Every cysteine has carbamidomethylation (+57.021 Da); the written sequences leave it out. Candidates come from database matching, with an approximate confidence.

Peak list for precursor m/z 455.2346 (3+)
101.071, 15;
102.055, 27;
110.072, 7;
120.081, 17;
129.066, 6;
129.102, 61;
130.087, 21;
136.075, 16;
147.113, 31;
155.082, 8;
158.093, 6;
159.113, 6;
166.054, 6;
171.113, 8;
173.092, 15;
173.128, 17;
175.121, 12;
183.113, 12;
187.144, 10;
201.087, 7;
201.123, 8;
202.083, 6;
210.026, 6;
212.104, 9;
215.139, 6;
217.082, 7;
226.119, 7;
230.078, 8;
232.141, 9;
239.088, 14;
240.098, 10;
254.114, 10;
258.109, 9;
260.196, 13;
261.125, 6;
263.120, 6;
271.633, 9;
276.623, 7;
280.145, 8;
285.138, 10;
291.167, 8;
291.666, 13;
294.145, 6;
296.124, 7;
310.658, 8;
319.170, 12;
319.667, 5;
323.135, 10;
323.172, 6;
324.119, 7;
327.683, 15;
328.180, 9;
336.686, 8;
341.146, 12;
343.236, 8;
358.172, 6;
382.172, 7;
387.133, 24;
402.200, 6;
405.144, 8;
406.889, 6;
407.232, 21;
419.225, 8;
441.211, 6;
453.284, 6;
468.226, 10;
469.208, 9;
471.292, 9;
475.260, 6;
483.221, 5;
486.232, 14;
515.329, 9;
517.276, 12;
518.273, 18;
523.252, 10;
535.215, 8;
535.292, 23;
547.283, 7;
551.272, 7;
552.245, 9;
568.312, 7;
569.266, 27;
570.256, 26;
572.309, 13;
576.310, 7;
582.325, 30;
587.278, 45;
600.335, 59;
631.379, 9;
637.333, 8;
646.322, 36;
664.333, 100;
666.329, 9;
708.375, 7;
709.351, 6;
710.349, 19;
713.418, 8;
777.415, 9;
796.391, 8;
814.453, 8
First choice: NDKQTIEQM(+15.99)LK
Confidence: firm
Could also be: none found
Modifications: oxidation on M9
Molecular formula: C56H98N16O21S
Share of listed intensity explained: 51%
Bonds covered: 9 of 10
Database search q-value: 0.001
Protein: Elongation factor Ts (tsf, Q2SWZ7)
Location: 244-254
Residues the ladder does not order: N1-D2
Peak assignments:
- 101.071: Imm-Q
- 102.055: Imm-E
- 129.102: y1-H2O
- 130.087: y1-NH3
- 147.113: y1
- 202.083: a2
- 230.078: b2
- 260.196: y2
- 285.138: b5-H2O^2
- 294.145: b5^2
- 341.146: b3-NH3
- 343.236: y3-CH4SO
- 358.172: b3
- 387.133: EQM(+15.99)-H2O internal
- 405.144: EQM(+15.99) internal
- 407.232: y3
- 468.226: b4-H2O
- 469.208: b4-NH3
- 471.292: y4-CH4SO
- 486.232: b4
- 518.273: y4-NH3
- 535.292: y4
- 569.266: b5-H2O
- 570.256: b5-NH3
- 587.278: b5
- 600.335: y5-CH4SO
- 646.322: y5-H2O
- 664.333: y5
- 713.418: y6-CH4SO
- 777.415: y6

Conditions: Species in the dataset: Homo sapiens and Burkholderia thailandensis. Conditions of this sample: extract: total lysate (input); fraction: gel band 10. Protein cleavage by trypsin. What were the spectra measured on? Q Exactive.